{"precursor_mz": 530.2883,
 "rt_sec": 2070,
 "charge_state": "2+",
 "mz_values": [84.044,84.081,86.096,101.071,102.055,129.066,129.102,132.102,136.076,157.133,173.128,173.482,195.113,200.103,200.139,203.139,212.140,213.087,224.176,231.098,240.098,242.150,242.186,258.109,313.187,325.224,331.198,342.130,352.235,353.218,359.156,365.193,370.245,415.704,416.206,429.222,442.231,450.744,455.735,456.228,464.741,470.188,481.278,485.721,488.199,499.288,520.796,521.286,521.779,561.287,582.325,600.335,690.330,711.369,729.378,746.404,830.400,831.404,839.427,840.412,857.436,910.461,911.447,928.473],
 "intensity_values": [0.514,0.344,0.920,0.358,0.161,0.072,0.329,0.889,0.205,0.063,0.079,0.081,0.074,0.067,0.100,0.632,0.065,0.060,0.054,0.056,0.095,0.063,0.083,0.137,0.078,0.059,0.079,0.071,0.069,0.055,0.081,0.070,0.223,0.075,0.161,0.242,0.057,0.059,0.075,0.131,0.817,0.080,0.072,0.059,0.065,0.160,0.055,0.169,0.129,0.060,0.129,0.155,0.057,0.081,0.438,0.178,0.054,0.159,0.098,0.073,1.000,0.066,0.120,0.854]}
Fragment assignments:
imm. E-18 84.044
imm. K-17 84.081
imm. L/I 86.096
imm. Q 101.071
imm. E 102.055
y1 132.102
internal QA 200.103
y2 203.139
internal ET-18 213.087
b2-18 224.176
internal ET 231.098
internal QE-18 240.098
internal LQ 242.150
b2 242.186
internal QE 258.109
y3-18 313.187
y3 331.198
b3-18 352.235
b3-17 353.218
internal QET 359.156
b6^2 365.193
b3 370.245
b7^2 429.222
y4-18 442.231
b8-18^2 455.735
b8-17^2 456.228
b8^2 464.741
b4-18 481.278
internal QETE 488.199
b4 499.288
precursor-18^2 521.286
precursor-17^2 521.779
y5 561.287
b5-18 582.325
b5 600.335
y6 690.330
b6-18 711.369
b6 729.378
b7-18 839.427
b7-17 840.412
b7 857.436
b8-18 910.461
b8-17 911.447
b8 928.473
Top candidate: KLQETEQAL
Confidence: 99%
Other candidates: none in contention
Modified residues: none; Chemical formula: C45H78N12O17; Mass error: +1.2 ppm; Share of listed intensity explained: 83%; Backbone bonds with an ion: 7 of 8; Protein match: Coiled-coil domain-containing protein 57 (CCDC57, Q2TAC2); Protein's organism: Homo sapiens; Observed mass: 1058.562 Da; Stretches of unproven order: K1-L2

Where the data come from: organism=Homo sapiens. The sample: run type: fraction series; strain: SK-N-MC expressing HLA-A*02:01; material: cells; health: Ewing sarcoma; treatment: interferon gamma; dose: 100 IU/mL; time: 24 h; extract: HLA class I peptides (bb7.2 immunoprecipitation); fraction: 2. Note that the peptides were measured with no protease digestion. Instrument: Orbitrap Fusion; fragmentation: HCD.